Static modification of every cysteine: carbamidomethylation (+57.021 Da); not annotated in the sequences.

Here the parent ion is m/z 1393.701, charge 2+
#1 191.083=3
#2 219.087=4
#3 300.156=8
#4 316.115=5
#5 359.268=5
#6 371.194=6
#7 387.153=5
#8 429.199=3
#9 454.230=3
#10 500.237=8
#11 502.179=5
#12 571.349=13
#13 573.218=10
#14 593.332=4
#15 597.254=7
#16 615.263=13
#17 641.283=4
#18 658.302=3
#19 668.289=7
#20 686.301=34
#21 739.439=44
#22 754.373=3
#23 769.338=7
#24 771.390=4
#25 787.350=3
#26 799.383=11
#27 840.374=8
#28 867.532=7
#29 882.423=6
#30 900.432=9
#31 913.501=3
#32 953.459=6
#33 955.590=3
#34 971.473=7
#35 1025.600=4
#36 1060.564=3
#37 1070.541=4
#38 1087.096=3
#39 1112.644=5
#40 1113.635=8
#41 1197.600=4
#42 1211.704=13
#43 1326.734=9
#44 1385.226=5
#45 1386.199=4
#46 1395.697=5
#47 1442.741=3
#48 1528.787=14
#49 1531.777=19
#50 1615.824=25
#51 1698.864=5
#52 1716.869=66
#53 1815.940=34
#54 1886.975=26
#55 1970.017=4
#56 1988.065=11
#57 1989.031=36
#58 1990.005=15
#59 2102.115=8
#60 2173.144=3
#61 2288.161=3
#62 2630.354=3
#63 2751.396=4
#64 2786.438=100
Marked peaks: 300.156 = b_3, 316.115 = internal-DAE, 359.268 = y_3, 371.194 = b_4, 387.153 = internal-AEDA, 429.199 = internal-LDAE, 500.237 = b_5, 571.349 = y_5, 593.332 = internal-PAPDLV, 597.254 = b_6-H2O, 615.263 = b_6, 658.302 = a_7, 668.289 = b_7-H2O, 686.301 = b_7, 739.439 = y_7, 771.390 = a_8, 799.383 = b_8, 867.532 = y_8, 882.423 = b_9-H2O, 900.432 = b_9, 953.459 = b_10-H2O, 971.473 = b_10, 1025.600 = y_10, 1070.541 = b_11, 1112.644 = y_11, 1211.704 = y_12, 1326.734 = y_13, 1528.787 = y_15, 1615.824 = y_16, 1698.864 = y_17-H2O, 1716.869 = y_17, 1815.940 = y_18, 1886.975 = y_19, 1970.017 = y_20-H2O
Peptide: ALDAEDAITAVTSSDDVSASKPAPDLVK
Certainty: firm
PTMs: none
Molecular formula: C118H196N30O47
Calculated mass: 2785.3869 Da
Intensity explained: 59%
Backbone bonds with an ion: 19 of 27
Source protein: Phosphoglycolate phosphatase (gph1, A0ABY3YVZ8)
Position in protein: 122-149
Taxon: Streptomyces rimosus
Neutral mass: 2785.387 Da

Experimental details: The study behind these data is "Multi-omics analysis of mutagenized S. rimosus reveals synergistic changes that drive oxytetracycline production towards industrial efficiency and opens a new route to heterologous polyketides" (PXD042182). Source species: Streptomyces rimosus subsp. rimosus. Recorded for this sample: material: cells. The peptides come from proteins digested with trypsin. The instrument was Q Exactive HF. Multiply charged fragments may be listed at their singly charged m/z, since the data were charge-deconvoluted.